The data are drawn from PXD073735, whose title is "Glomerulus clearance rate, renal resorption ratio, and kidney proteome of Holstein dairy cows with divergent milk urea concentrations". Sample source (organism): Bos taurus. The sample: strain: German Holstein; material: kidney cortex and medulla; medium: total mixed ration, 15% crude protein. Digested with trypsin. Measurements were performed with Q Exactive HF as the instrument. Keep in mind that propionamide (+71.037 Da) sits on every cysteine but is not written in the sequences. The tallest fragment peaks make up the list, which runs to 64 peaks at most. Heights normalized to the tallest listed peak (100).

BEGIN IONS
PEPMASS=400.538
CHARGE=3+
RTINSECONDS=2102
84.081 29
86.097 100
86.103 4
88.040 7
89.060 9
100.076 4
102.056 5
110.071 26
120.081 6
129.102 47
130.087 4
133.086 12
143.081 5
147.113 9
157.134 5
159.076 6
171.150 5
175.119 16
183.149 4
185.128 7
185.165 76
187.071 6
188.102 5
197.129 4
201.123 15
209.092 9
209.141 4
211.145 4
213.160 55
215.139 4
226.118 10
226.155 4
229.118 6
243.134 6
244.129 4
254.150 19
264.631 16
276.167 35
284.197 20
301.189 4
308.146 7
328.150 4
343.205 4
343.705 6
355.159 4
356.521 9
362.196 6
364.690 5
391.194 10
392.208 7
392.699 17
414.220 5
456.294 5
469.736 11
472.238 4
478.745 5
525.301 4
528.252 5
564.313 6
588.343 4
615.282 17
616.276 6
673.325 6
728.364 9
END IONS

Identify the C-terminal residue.
R = arginine.

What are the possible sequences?
DKEVISHDTR, probability 0.99

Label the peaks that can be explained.
84.081	imm. K-NH3
86.097	imm. L/I
88.040	a1
102.056	imm. E
110.071	imm. H
175.119	y1
226.118	b2-H2O
244.129	b2
264.631	y4²⁺
276.167	y2
308.146	y5²⁺
355.159	b3-H2O
362.196	y9³⁺
364.690	y6²⁺
391.194	y3
414.220	y7²⁺
469.736	y8-H2O²⁺
472.238	b4
478.745	y8²⁺
528.252	y4
615.282	y5
728.364	y6